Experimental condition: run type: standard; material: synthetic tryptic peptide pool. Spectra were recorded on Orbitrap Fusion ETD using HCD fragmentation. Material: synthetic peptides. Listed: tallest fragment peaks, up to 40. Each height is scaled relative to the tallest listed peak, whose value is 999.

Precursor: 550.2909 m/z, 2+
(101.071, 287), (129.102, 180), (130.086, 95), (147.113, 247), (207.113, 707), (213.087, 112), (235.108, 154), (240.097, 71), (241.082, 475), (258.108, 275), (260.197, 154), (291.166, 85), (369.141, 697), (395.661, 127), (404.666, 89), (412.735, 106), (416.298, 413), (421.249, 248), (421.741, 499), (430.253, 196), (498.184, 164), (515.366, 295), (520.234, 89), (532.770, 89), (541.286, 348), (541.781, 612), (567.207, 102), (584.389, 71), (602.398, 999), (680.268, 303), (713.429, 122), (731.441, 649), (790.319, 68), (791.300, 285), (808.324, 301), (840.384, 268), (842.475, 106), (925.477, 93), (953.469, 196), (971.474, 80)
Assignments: 147.113 y1+ +K, 260.197 y2+ +L, 416.298 y3+ +R, 515.366 y4+ +V, 602.398 y5+ +S, 731.441 y6+ +E, 430.253 y7++ +Q, 241.082 b2+ +[Gln->pyro-Glu]-QE, 369.141 b3+ +Q, 498.184 b4+ +E, 840.384 b7+ +SVR, 953.469 b8+ +L, 129.102 y1-H2O+, 130.086 y1-NH3+, 584.389 y5-H2O+, 713.429 y6-H2O+, 842.475 y7-NH3+, 421.249 y7-H2O++, 421.741 y7-NH3++, 567.207 b5-H2O+, 213.087 a2+, 925.477 a8+, 541.286 prec-H2O++, 541.781 prec-NH3++, 240.097 internal EQ-H2O, 258.108 internal EQ, 101.071 imm Q
Possible identities:
  [Gln->pyro-Glu]-QEQESVRLK: 0.99
Formula: C46H78N14O17; Monoisotopic mass: 1098.5669 Da; Error: +0.3 ppm; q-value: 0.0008; Residues whose order the peaks leave open: Q1-E2